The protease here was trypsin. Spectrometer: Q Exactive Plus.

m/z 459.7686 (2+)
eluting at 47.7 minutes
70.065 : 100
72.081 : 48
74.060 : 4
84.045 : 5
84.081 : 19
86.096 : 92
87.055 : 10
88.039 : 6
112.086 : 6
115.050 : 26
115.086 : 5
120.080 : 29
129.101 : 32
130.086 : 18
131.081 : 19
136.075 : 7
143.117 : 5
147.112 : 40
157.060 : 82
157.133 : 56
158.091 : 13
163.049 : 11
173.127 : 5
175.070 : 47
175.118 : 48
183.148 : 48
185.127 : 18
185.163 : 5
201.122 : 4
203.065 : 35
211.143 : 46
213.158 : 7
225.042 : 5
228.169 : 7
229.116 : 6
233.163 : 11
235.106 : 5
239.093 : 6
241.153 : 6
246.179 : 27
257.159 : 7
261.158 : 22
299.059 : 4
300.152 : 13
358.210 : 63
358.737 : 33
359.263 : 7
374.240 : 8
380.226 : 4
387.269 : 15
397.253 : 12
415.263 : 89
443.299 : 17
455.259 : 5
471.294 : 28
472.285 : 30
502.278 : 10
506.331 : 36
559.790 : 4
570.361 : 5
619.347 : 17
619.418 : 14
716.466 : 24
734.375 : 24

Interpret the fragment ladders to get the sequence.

A precursor at m/z 459.7686 with charge 2+ means a neutral mass of 917.523 Da.

y ladder (C-terminus first), start = water + proton (19.018):
y1 147.112: +128.094 = K
y2 246.179: +99.067 = V
y3 359.263: +113.084 = L/I
y4 506.331: +147.068 = F
y5 619.418: +113.087 = L/I
y6 716.466: +97.048 = P
Last y ion to MH+: 202.06 = a gap consistent with A + M, or D + S

Combined: {202.06}PLFLVK. These steps give only the mass of each gap. Any L could be I.

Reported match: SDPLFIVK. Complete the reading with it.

Gap 202.06 -> SD (202.059)
The whole peptide comes to 917.522 Da, against 917.523 measured.

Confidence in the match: 99%
Explained peaks:
ion	m/z
y1	147.112
y2	246.179
y3	359.263
y4	506.331
y5	619.418
y6	716.466
y6^2+	358.737
b2	203.065
y1-H2O	129.101
y1-NH3	130.086
y2-H2O	228.169
a2	175.070
int(PLF)	358.210
int(LFI)	374.240
int(PLFI)	471.294
int(PLFIV)	570.361
immonium P	70.065
immonium V	72.081
immonium K-NH3	84.081
immonium L/I	86.096
immonium D	88.039
immonium F	120.080